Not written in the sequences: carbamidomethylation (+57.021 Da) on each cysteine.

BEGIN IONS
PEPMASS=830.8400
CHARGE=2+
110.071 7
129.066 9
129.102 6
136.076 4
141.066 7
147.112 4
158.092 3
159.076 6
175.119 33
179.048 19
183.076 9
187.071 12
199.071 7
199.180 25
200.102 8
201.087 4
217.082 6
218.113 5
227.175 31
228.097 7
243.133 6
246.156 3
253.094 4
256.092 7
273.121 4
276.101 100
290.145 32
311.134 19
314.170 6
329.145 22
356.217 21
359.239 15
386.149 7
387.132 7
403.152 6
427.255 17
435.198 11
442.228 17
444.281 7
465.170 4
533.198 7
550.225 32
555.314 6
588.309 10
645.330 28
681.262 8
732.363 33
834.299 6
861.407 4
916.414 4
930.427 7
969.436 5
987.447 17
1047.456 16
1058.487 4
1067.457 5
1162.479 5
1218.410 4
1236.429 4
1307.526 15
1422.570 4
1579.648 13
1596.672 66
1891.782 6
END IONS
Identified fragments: 175.119 [y1+ +R], 290.145 [y2+ +D], 435.198 [b3+ +RYD], 550.225 [b4+ +D], 681.262 [b5+ +M], 158.092 [y1-NH3+], 273.121 [y2-NH3+], 916.414 [y8-CH4SO+], 1047.456 [y9-CH4SO+], 1162.479 [y10-CH4SO+], 533.198 [b4-NH3+], 1307.526 [b11-CH4SO+], 1422.570 [b12-CH4SO+], 136.076 [immonium Y]
Candidates, best first:
* RYDDMPPM[+15.9949]YADDR, 85%
* none of these, 15%
Mods: oxidation on M8; Calculated monoisotopic mass: 1659.6657 Da; Mass error: -0.2 ppm; Bond coverage: 5 of 12; From protein: RNA-binding protein 4.1 isoform X1 (LOC118275408, A0A2H1V535); Residues: 194-206; Protein's organism: Spodoptera frugiperda; Observed mass: 1659.665 Da; Order taken from the database: R1-D3, P6-D11

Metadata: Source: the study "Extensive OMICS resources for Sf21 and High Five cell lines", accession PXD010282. The study's record names Spodoptera frugiperda and Trichoplusia ni. The sample: strain: Sf21; material: cells; extract: tryptic peptides, high pH reversed-phase prefractionated; method: MaxQuant Andromeda peak list, HCD FTMS. Cleavage enzyme: trypsin. Multiply charged fragments may be listed at their singly charged m/z, since the data were charge-deconvoluted.